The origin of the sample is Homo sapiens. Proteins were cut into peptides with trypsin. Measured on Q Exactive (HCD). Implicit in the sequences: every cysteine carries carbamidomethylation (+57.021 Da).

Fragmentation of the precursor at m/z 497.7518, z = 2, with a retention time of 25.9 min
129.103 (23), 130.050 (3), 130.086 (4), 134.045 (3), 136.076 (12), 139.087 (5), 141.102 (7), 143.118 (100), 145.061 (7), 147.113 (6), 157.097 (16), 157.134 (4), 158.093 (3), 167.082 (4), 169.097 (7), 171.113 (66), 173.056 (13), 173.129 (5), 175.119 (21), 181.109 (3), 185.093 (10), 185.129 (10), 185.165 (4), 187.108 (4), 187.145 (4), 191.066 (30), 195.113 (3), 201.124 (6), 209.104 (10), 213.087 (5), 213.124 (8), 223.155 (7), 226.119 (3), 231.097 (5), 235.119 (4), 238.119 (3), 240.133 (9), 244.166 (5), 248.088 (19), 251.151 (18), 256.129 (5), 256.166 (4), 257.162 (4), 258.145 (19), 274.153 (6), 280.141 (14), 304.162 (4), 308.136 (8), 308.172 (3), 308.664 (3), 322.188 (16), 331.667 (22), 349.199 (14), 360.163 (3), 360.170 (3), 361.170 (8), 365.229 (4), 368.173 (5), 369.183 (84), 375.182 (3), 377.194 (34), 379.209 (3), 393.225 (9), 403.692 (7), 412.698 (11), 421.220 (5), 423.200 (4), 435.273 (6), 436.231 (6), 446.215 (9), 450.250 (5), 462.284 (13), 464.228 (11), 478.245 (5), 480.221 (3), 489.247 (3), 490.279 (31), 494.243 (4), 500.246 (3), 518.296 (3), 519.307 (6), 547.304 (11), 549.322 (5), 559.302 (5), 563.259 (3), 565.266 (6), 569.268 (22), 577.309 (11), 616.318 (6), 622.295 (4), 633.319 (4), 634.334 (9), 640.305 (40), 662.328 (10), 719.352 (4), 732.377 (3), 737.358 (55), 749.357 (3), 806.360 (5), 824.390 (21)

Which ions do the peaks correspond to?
{"int PA-CO": 141.102, "a2": 143.118, "int SP-CO": 157.097, "int SP-H2O": 167.082, "int PA": 169.097, "b2": 171.113, "y2-H2O": 173.056, "int LS-CO": 173.129, "int AH-CO": 181.109, "int SP": 185.093, "y2": 191.066, "int LS": 201.124, "int AH": 209.104, "int HL-CO": 223.155, "int SPA-H2O": 238.119, "b3-H2O": 240.133, "y3": 248.088, "int HL": 251.151, "int SPA": 256.129, "b3": 258.145, "int AAH": 280.141, "int HLG": 308.172, "b7-H2O(2+)": 308.664, "int AHL": 322.188, "y4": 361.170, "y8(2+)": 369.183, "int PAAH": 377.194, "int AHLG": 379.209, "int AAHL": 393.225, "y9-H2O(2+)": 403.692, "y9(2+)": 412.698, "int HLGD": 423.200, "y5-H2O": 480.221, "int PAAHL": 490.279, "y6": 569.268, "b7-H2O": 616.318, "y7-H2O": 622.295, "b7": 634.334, "y7": 640.305, "y8-H2O": 719.352, "y8": 737.358, "y9": 824.390}

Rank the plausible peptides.
GLSPAAHLGDG
Posterior probability: 0.99

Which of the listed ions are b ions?
b2, b3 and b7.

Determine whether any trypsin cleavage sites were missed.
Count: 0.

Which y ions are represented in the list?
y2, y3, y4, y6, y7, y8 and y9.